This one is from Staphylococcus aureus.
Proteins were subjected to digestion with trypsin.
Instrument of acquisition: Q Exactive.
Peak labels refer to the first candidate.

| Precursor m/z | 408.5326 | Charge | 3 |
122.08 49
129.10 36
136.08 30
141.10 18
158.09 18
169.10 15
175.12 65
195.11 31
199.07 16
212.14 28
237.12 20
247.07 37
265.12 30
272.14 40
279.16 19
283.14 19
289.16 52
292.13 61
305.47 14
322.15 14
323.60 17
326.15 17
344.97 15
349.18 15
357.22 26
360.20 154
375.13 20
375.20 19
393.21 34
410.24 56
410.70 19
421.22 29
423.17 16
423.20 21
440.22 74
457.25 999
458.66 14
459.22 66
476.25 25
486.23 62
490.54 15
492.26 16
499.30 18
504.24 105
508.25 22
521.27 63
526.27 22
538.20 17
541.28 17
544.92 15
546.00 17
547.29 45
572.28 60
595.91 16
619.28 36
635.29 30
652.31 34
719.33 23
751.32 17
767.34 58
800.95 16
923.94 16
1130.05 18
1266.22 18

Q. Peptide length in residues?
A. Peptide length = 10 residues.

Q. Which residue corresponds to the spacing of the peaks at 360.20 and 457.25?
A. Here the gap is 97.05, a match for proline (P) with its residue mass of 97.05.

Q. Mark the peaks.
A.
175.12	y1 +R
289.16	y2 +N
360.20	y3 +A
457.25	y4 +P
572.28	y5 +D
393.21	b3 +KTY
521.27	b4 +Q
652.31	b5 +M
767.34	b6 +D
158.09	y1-17
272.14	y2-17
440.22	y4-17
212.14	b2-18
375.20	b3-18
504.24	b4-17
635.29	b5-17
141.10	internal PA-28
169.10	internal PA
237.12	internal TY-28
247.07	internal MD
265.12	internal TY
283.14	internal PAN
292.13	internal YQ
375.13	internal QMD
423.17	internal YQM
538.20	internal YQMD
136.08	Y immonium

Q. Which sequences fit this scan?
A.
1. KTYQMDPANR	99%